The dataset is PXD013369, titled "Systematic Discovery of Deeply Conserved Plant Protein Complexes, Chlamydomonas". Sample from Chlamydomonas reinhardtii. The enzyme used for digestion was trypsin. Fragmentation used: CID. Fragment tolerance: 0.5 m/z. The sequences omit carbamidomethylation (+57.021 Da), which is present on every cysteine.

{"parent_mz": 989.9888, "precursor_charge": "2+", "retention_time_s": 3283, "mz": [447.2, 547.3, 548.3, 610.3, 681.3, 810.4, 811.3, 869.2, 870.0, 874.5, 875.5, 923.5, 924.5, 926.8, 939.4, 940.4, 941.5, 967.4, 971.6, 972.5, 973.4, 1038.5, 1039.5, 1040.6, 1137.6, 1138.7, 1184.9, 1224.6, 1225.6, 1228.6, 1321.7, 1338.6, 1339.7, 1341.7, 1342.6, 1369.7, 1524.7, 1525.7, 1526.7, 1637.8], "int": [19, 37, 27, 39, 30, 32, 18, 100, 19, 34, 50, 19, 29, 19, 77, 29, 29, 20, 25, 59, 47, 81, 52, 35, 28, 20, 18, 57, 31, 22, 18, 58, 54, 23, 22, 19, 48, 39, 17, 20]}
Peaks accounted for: 447.2 -> y4 | 610.3 -> y5 +Y | 681.3 -> y6 +A | 810.4 -> y7 +E | 939.4 -> y8 +E | 1038.5 -> y9 +V | 1137.6 -> y10 +V | 1224.6 -> y11 +S | 1338.6 -> y12 +N | 1524.7 -> y13 +W | 1637.8 -> y14 +L | 869.2 -> y15 2+ +V | 1369.7 -> b12 | 1321.7 -> y12-NH3 | 923.5 -> b8-H2O | 924.5 -> b8-NH3 | 811.3 -> y7 M+1 | 940.4 -> y8 M+1 | 1039.5 -> y9 M+1 | 1138.7 -> y10 M+1 | 1225.6 -> y11 M+1 | 1339.7 -> y12 M+1 | 1525.7 -> y13 M+1
Likeliest peptide: IEVLWNSVVEEAYGNEK
Confidence in the match: secure, 99%
PTMs: none | Formula: C89H135N21O30 | Precursor error: -2.7 ppm | Protein's organism: Chlamydomonas reinhardtii | Neutral mass: 1977.963 Da